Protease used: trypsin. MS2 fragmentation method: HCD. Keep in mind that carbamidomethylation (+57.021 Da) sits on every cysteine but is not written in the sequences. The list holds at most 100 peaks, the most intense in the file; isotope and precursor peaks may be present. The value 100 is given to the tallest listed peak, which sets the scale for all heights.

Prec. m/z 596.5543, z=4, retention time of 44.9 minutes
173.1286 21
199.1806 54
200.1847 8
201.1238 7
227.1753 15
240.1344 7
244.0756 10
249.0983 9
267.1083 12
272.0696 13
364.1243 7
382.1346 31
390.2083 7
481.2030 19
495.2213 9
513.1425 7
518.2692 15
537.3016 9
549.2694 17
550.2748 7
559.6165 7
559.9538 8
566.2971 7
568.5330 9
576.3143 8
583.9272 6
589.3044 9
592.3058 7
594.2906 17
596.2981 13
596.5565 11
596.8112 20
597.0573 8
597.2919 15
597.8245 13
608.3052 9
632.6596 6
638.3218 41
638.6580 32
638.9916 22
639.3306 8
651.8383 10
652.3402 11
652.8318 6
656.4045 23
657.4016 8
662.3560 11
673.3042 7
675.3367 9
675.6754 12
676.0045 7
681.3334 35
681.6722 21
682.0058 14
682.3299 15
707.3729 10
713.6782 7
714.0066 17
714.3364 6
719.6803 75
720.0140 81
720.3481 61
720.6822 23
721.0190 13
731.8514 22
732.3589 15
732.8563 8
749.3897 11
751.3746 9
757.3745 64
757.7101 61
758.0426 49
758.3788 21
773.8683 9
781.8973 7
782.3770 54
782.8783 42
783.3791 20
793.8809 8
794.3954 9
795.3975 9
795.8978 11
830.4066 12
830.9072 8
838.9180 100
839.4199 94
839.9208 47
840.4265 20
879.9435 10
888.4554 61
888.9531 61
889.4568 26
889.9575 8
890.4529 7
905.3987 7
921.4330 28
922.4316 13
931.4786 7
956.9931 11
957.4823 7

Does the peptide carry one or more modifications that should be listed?
No, there is none to report.

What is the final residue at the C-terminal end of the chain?
Arginine, i.e. R.

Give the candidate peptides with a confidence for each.
LLDEHVLTCTNRHLYQNTR (almost certain)

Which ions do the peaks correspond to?
a2+ = 199.18, a2+ isotope = 200.18, b2+ = 227.18, EH-H2O internal = 249.10, EH internal = 267.11, DEH-H2O internal = 364.12, DEH internal = 382.13, y3+ = 390.21, DEHV internal = 481.20, LDEH internal = 495.22, y4+ = 518.27, y13+++ = 559.62, y13+++ isotope = 559.95, parent-NH3++++ = 592.31, parent++++ = 596.56, parent++++ isotope = 596.81, parent++++ 2nd isotope = 597.06, b5+ = 608.31, y15+++ = 638.32, y15+++ isotope = 638.66, y15+++ 2nd isotope = 638.99, y15+++ 3rd isotope = 639.33, y10++ = 651.84, y10++ isotope = 652.34, y5+ = 681.33, b6+ = 707.37, y17+++ = 719.68, y17+++ isotope = 720.01, y17+++ 2nd isotope = 720.35, y17+++ 3rd isotope = 720.68, y11++ = 731.85, y11++ isotope = 732.36, y11++ 2nd isotope = 732.86, y18+++ = 757.37, y18+++ isotope = 757.71, y18+++ 2nd isotope = 758.04, y18+++ 3rd isotope = 758.38, y12-NH3++ = 773.87, y12++ = 782.38, y12++ isotope = 782.88, y12++ 2nd isotope = 783.38, y13-NH3++ = 830.41, y13-NH3++ isotope = 830.91, y13++ = 838.92, y13++ isotope = 839.42, y13++ 2nd isotope = 839.92, y13++ 3rd isotope = 840.43, y14-NH3++ = 879.94, y14++ = 888.46, y14++ isotope = 888.95, y14++ 2nd isotope = 889.46, y14++ 3rd isotope = 889.96, y7+ = 931.48, y15++ = 956.99

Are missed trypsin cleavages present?
Missed sites: 1, after R12.

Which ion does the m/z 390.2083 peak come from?
m/z: 390.2083 | Ion: y3+ | Description: the last 3 residues (NTR), charge 1+